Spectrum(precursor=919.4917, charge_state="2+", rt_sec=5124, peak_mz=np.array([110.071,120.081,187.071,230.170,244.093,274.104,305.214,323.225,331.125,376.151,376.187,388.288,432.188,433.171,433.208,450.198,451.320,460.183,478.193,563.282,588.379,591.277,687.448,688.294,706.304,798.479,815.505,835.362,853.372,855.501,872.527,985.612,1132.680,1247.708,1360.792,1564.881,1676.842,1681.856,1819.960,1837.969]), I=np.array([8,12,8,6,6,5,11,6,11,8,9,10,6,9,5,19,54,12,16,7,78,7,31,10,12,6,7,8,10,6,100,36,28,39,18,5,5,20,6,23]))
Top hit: SGEGFIDFIGQVHK[TMTpro] (prob. 99%)
Mods: a TMTpro tag on K14
Precursor mass error: -0.3 ppm
Bonds covered: 11 of 13
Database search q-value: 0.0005
Observed mass: 1836.969 Da
Residues whose order the peaks leave open: S1-E3
Ions assigned:
- 451.320: y1
- 588.379: y2
- 687.448: y3
- 815.505: y4
- 872.527: y5
- 985.612: y6
- 1132.680: y7
- 1247.708: y8
- 1360.792: y9
- 1564.881: y11
- 274.104: b3
- 331.125: b4
- 478.193: b5
- 591.277: b6
- 706.304: b7
- 853.372: b8
- 798.479: y4-NH3
- 855.501: y5-NH3
- 460.183: b5-H2O
- 688.294: b7-H2O
- 835.362: b8-H2O
- 450.198: a5
- 563.282: a6
- 1837.969: prec
- 187.071: internal GE
- 244.093: internal GEG
- 376.187: internal FID
- 433.208: internal GFID
- 110.071: immonium H
- 120.081: immonium F
- 305.214: cleaved tag

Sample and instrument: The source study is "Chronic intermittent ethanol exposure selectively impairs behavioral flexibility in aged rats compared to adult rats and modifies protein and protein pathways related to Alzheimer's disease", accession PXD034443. Sample source (organism): Rattus norvegicus. The sample: material: hippocampus; time: young adult (8 weeks old at start); tmt mix: ethanol gavage and water gavage rats; fraction: 1. The peptides result from digestion with trypsin. Which instrument? Q Exactive HF.